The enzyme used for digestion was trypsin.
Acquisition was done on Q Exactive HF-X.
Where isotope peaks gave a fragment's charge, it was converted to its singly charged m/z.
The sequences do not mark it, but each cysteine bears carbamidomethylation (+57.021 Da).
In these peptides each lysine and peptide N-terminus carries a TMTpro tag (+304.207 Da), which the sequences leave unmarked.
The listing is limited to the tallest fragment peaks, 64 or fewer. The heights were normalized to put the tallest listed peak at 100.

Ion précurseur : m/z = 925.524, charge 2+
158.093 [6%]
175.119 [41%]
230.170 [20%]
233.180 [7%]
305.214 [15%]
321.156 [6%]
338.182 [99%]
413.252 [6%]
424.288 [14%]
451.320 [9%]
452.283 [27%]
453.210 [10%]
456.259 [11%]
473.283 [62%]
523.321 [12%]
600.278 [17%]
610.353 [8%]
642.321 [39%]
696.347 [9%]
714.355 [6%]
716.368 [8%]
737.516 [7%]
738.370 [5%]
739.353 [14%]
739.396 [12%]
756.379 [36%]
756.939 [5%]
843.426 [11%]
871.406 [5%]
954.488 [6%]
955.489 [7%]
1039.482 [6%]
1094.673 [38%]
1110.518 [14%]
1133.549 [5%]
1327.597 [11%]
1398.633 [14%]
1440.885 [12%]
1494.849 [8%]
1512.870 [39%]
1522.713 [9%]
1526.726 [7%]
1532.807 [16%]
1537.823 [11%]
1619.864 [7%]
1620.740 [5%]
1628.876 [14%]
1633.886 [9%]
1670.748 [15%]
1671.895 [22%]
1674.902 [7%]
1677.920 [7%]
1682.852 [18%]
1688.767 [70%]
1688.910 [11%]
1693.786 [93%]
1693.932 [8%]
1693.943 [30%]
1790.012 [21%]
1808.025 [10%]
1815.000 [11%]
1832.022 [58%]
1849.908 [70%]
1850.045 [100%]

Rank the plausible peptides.
KLEDFRDYR
Confidence: confident, 99%
Also possible: nothing close

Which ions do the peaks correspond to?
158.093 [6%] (y1-NH3)
175.119 [41%] (y1)
230.170 [20%] (?)
233.180 [7%] (?)
305.214 [15%] (tag ion)
321.156 [6%] (y2-NH3)
338.182 [99%] (y2)
413.252 [6%] (?)
424.288 [14%] (?)
451.320 [9%] (?)
452.283 [27%] (?)
453.210 [10%] (y3)
456.259 [11%] (?)
473.283 [62%] (?)
523.321 [12%] (?)
600.278 [17%] (?)
610.353 [8%] (?)
642.321 [39%] (?)
696.347 [9%] (?)
714.355 [6%] (?)
716.368 [8%] (?)
737.516 [7%] (b1)
738.370 [5%] (y5-H2O)
739.353 [14%] (y5-NH3)
739.396 [12%] (?)
756.379 [36%] (y5)
756.939 [5%] (b7(2+))
843.426 [11%] (?)
871.406 [5%] (y6)
954.488 [6%] (?)
955.489 [7%] (?)
1039.482 [6%] (?)
1094.673 [38%] (b4)
1110.518 [14%] (?)
1133.549 [5%] (?)
1327.597 [11%] (?)
1398.633 [14%] (?)
1440.885 [12%] (?)
1494.849 [8%] (b7-H2O)
1512.870 [39%] (b7)
1522.713 [9%] (?)
1526.726 [7%] (?)
1532.807 [16%] (?)
1537.823 [11%] (?)
1619.864 [7%] (?)
1620.740 [5%] (?)
1628.876 [14%] (?)
1633.886 [9%] (?)
1670.748 [15%] (?)
1671.895 [22%] (?)
1674.902 [7%] (?)
1677.920 [7%] (?)
1682.852 [18%] (?)
1688.767 [70%] (?)
1688.910 [11%] (?)
1693.786 [93%] (?)
1693.932 [8%] (?)
1693.943 [30%] (?)
1790.012 [21%] (?)
1808.025 [10%] (?)
1815.000 [11%] (?)
1832.022 [58%] (?)
1849.908 [70%] (?)
1850.045 [100%] (p)